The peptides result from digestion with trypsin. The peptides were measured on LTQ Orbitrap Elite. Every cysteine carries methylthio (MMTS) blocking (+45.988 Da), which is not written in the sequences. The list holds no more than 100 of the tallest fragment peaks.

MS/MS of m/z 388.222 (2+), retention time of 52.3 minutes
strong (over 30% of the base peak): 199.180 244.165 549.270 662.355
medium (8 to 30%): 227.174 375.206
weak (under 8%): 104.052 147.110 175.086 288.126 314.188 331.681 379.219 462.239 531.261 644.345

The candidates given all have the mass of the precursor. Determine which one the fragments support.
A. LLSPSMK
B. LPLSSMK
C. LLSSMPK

Answer: C (LLSSMPK).

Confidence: high
Peak annotations:
147.110  y1
244.165  y2
375.206  y3
462.239  y4
549.270  y5
662.355  y6
331.681  y6++
227.174  b2
531.261  y5-H2O
644.345  y6-H2O
199.180  a2
379.219  prec-H2O++
104.052  imm(M)